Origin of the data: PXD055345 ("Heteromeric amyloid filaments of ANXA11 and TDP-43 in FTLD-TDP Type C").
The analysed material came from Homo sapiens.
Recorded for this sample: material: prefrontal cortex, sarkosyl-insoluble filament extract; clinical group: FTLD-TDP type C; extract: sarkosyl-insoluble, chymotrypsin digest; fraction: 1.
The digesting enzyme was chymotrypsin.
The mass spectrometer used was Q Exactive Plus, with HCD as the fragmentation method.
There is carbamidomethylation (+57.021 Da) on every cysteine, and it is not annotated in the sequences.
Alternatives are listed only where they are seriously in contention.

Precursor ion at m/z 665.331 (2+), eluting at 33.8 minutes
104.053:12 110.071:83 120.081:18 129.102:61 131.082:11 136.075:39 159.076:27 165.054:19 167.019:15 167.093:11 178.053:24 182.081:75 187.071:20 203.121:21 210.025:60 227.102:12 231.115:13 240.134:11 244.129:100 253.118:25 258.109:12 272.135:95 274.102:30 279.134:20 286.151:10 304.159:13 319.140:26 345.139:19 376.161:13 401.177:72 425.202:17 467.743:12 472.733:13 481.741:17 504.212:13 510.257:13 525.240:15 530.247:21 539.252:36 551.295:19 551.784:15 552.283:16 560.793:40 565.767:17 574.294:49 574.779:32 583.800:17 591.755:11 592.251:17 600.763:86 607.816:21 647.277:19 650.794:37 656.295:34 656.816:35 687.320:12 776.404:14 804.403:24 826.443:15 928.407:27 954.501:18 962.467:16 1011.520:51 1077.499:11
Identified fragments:
m/z 182.08: y1 +Y
m/z 319.14: y2 +H
m/z 376.16: y3 +G
m/z 607.82: y10++
m/z 272.14: b2 +DR
m/z 826.44: b7
m/z 954.50: b8 +Q
m/z 1011.52: b9 +G
m/z 656.82: precursor-NH3++
m/z 110.07: imm. H
m/z 136.08: imm. Y
Candidate sequences:
* DRVLVNEQGHY (confidence 0.99)
Elemental formula: C57H88N18O19 | Source protein: Complement C1q tumor necrosis factor-related protein 5 (C1QTNF5, Q9BXJ0) | Protein positions: 126-136 | Species: Homo sapiens